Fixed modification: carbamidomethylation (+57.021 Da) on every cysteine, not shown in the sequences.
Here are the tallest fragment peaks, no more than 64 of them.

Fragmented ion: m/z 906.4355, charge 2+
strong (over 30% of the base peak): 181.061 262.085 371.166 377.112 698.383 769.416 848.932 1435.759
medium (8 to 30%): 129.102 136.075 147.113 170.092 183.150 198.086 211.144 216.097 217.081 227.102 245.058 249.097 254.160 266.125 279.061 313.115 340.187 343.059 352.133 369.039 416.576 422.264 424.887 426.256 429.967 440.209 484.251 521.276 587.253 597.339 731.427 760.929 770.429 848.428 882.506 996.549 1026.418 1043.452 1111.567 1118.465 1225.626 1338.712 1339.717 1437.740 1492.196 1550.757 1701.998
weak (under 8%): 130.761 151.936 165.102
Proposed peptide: NM[Oxidation]DPLNDNIATLLHQS
Confidence: 0.99
Formula: C75H122N22O28S
Calculated mass: 1810.8520 Da
Mass error: +2.5 ppm
Matched intensity: 62%
Bond coverage: 12 of 15
Protein match: Myosin-9 (MYH9, P35579)
Location: 588-603
Taxon: Homo sapiens
Precursor neutral mass: 1810.856 Da
Order taken from the database: N1-M2, H14-S16
Identified fragments: int(PL-28) (183.150) | b2-64 (198.086) | int(PL) (211.144) | y2-18 (216.097) | y2-17 (217.081) | b2-17 (245.058) | b2 (262.085) | int(HQ) (266.125) | b3-64 (313.115) | y3 (371.166) | b3 (377.112) | y4 (484.251) | b5 (587.253) | y5 (597.339) | y6 (698.383) | y7 (769.416) | y8 (882.506) | y9 (996.549) | b9-17 (1026.418) | b9 (1043.452) | y10 (1111.567) | y11 (1225.626) | y12 (1338.712) | y12+i (1339.717) | y13 (1435.759) | y14 (1550.757)

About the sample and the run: The specimen is from Homo sapiens. Sample conditions: material: peripheral blood mononuclear cell nuclear extract; treatment: none (nuclear proteome); extract: nuclear extract, FASP digest; method: label-free, SAX fractionation; fraction: SAX pH 5. The peptide ions were fragmented by HCD.